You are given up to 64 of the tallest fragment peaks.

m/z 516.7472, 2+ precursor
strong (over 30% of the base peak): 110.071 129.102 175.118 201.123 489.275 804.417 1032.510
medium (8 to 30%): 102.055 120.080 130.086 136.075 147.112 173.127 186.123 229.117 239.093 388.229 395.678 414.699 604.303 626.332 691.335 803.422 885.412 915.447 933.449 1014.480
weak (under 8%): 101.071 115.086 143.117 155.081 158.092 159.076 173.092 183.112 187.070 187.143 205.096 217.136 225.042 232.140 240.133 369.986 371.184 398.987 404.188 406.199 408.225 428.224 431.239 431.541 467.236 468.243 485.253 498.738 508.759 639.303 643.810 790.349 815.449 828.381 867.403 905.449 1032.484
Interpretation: FGSDHTGVGR (99%)
Modified residues: none; Molecular formula: C43H65N15O15; Calculated mass: 1031.4785 Da; Precursor error: +1.3 ppm; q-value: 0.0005; From protein: Shiftless antiviral inhibitor of ribosomal frameshifting protein (SHFL, Q9NUL5); Residues: 35-44; Measured neutral mass: 1031.480 Da; Order not fixed by the main ion series: G7-V8
Ion assignments: y1 (175.118), y2 (232.140), y4 (388.229), y5 (489.275), y6 (626.332), y7++ (371.184), y8++ (414.699), y9 (885.412), b2 (205.096), y1-NH3 (158.092), y9-H2O (867.403), precursor (1032.484), Imm-H (110.071), Imm-F (120.080)

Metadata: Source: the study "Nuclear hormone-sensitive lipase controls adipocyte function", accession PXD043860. Species of origin: Homo sapiens. Protein cleavage by trypsin. Instrument = Q Exactive. These are deconvoluted peaks, so an ion of higher charge, the precursor included, can appear at its 1+ m/z.